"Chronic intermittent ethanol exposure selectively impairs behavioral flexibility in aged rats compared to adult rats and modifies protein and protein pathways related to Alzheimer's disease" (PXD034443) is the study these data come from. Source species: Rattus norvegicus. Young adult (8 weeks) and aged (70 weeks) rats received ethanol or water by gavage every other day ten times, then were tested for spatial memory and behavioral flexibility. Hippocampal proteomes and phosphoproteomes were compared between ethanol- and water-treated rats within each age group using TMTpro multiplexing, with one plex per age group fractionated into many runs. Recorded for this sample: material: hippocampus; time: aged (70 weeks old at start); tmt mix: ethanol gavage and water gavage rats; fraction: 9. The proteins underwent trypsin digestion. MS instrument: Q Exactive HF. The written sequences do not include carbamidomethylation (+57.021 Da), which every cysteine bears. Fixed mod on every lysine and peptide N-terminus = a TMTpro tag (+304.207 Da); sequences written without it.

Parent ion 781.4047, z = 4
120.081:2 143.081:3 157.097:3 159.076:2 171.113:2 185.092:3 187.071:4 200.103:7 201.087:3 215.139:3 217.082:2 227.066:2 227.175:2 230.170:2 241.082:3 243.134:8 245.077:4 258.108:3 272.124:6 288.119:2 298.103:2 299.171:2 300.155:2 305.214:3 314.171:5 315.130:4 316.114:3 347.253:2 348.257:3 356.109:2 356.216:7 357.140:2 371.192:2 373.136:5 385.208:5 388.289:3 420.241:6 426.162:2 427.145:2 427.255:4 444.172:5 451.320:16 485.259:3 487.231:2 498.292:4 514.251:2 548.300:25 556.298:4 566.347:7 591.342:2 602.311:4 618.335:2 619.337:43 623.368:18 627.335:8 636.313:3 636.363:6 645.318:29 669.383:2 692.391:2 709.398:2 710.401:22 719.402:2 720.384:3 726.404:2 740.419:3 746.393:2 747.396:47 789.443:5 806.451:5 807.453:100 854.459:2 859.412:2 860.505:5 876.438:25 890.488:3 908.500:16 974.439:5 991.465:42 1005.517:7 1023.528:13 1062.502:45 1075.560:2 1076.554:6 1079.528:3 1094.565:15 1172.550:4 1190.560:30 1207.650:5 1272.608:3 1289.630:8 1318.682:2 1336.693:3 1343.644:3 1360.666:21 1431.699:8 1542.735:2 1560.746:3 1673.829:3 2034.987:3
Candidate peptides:
1. DQAQEDAQVAAEILEIADTPSGDK 0.99
PTMs: only the fixed ones; Molecular formula: C120[13C]14H218N30[15N]4O50; Error: -0.5 ppm; Intensity explained: 86%; Backbone bonds with an ion: 23 of 23; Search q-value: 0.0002
Explained peaks:
y5+	807.45
b4+	747.40
b7+	1062.50
b3+	619.34
b6+	991.47
b8+	1190.56
b2+	548.30
b5+	876.44
y4+	710.40
b10+	1360.67
y3+	623.37
y1+	451.32
y6+	908.50
y8+	1094.57
y7+	1023.53
b11+	1431.70
internal-EI	243.13
b9+	1289.63
internal-EIL	356.22
y7-H2O+	1005.52
internal-QA	200.10
y2+	566.35
y8-H2O+	1076.55
internal-AAE	272.12
b1+	420.24
internal-QED	373.14
y9+	1207.65
y5-H2O+	789.44
b6-NH3+	974.44
internal-AQED	444.17
internal-AAEI	385.21
internal-AEI	314.17
b8-H2O+	1172.55
internal-DAQ	315.13
internal-ED	245.08
b3-NH3+	602.31
internal-DA	187.07
internal-AEIL	427.26
internal-AE	201.09
internal-EI-CO	215.14
internal-PS-CO	157.10
internal-PS	185.09
tag ion	305.21
y10+	1336.69
internal-AA	143.08
b9-NH3+	1272.61
b12+	1560.75
b10-NH3+	1343.64
y6-H2O+	890.49
internal-EILE	485.26
internal-EDA	316.11
internal-QE	258.11
b13+	1673.83
internal-VAAE	371.19
a3+	591.34
internal-VA	171.11
internal-ADT	288.12
internal-DT	217.08
internal-ED-H2O	227.07
internal-DA-CO	159.08
internal-IL	227.18
internal-EDA-H2O	298.10
internal-PSGD	357.14
b12-H2O+	1542.74
internal-AQV	299.17
y10-H2O+	1318.68
internal-IAD	300.16
y4-H2O+	692.39
b5-NH3+	859.41
a4+	719.40